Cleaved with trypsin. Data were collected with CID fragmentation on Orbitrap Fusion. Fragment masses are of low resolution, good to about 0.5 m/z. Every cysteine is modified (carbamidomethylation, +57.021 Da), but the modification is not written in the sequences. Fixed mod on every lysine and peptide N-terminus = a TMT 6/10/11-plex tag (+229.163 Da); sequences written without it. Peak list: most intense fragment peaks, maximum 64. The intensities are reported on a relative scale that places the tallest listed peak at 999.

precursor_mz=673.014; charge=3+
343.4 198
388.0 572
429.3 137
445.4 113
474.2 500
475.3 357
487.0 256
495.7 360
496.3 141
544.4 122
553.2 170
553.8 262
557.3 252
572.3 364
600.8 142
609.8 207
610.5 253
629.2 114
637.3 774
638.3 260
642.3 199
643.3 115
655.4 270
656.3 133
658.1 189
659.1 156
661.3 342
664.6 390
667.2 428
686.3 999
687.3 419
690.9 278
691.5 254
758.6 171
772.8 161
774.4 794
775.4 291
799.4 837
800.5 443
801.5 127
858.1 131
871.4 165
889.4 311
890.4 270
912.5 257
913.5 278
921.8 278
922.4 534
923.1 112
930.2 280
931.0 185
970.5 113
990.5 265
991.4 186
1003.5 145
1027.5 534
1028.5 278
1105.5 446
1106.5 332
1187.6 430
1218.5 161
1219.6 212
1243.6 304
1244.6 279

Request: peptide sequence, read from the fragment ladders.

Neutral precursor mass: 2016.020 Da, from m/z 673.014 at charge 3+.

y series, reading in from the C-terminus, initial value water plus a proton (19.018):
y? 474.2: +455.2 = an unread stretch
y? 637.3: +163.1 = Y
y? 774.4: +137.1 = H
y? 889.4: +115.0 = D
y? 990.5: +101.1 = T
y? 1105.5: +115.0 = D
y? 1218.5: +113.0 = L/I
Last y -> MH+ (whole peptide): 798.5 = an unread stretch

b ions in order from the N-terminus, measured from a proton (1.007):
b2 429.3: +428.3 = perhaps A + Q, after taking off the terminal +229.16 (order unknown)
b3 557.3: +128.0 = Q
b4 686.3: +129.0 = E
b5 799.4: +113.1 = L/I
b6 912.5: +113.1 = L/I
b7 1027.5: +115.0 = D
b9 1243.6: +216.1 = perhaps D + T, or E + S (order unknown)

From these steps alone: {428.3}QELLDTDHY{455.2}. Each L may be isoleucine.

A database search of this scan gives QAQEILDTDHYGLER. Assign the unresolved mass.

Gap 428.3 -> [+229.1629]-QA (428.259)
Gap 455.2 -> GLER (455.249)
Peptide mass: 2016.012 Da (calculated).

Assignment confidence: 99%
What each peak is: [(388.0, "y6^2"), (429.3, "b2"), (445.4, "y7^2"), (474.2, "y4"), (495.7, "y8^2"), (544.4, "y9-H2O^2"), (553.2, "y9^2"), (557.3, "b3"), (600.8, "y10-H2O^2"), (609.8, "y10^2"), (637.3, "y5"), (638.3, "y5 iso1"), (667.2, "precursor-H2O^3"), (686.3, "b4"), (687.3, "b4 iso1"), (690.9, "b10^2"), (772.8, "b11^2"), (774.4, "y6"), (775.4, "y6 iso1"), (799.4, "b5"), (800.5, "b5 iso1"), (871.4, "y7-H2O"), (889.4, "y7"), (912.5, "b6"), (922.4, "b14^2"), (990.5, "y8"), (991.4, "y8 iso1"), (1027.5, "b7"), (1028.5, "b7 iso1"), (1105.5, "y9"), (1106.5, "y9 iso1"), (1218.5, "y10"), (1243.6, "b9"), (1244.6, "b9 iso1")]